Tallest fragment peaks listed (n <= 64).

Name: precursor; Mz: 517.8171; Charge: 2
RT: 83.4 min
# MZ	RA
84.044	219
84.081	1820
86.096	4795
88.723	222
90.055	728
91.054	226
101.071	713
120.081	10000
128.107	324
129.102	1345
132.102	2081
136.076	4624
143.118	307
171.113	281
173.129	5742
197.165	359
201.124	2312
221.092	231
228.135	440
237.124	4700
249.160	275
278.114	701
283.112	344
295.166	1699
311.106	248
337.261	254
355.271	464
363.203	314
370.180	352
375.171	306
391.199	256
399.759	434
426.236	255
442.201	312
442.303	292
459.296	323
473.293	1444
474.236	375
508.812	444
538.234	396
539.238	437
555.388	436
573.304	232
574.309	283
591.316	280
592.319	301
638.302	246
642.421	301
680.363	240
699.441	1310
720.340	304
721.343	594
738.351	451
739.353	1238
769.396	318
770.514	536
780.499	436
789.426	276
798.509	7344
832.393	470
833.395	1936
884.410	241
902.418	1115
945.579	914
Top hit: KLLSLSGVFA
Reliability: very high
Next best: none
Formula: C49H83N11O13 | Theoretical neutral mass: 1033.6172 Da | Intensity explained: 52% | Source protein: Pseudouridylate synthase TRUB1 (TRUB1, Q8WWH5) | Measured neutral mass: 1033.620 Da
Interpreted peaks: 84.081 (Imm-K-NH3); 86.096 (Imm-L/I); 90.055 (y1); 120.081 (Imm-F); 237.124 (y2); 337.261 (b3-H2O); 355.271 (b3); 391.199 (SGVF internal); 399.759 (b8++); 442.303 (b4); 473.293 (b9++); 508.812 (precursor-H2O++); 555.388 (b5); 642.421 (b6); 680.363 (y7); 699.441 (b7); 770.514 (a8); 780.499 (b8-H2O); 798.509 (b8); 945.579 (b9)
Probable co-eluting peptide: TVYGGLM[+15.9949]YI (2+), giving 132.102 (y1); 201.124 (b2); 295.166 (y2); 442.201 (y3); 591.316 (b6); 738.351 (b7); 832.393 (y7)

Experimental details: Origin (species): Homo sapiens. The spectra come from peptides that were not subjected to protease digestion. Instrument: Orbitrap Fusion; fragmentation: HCD.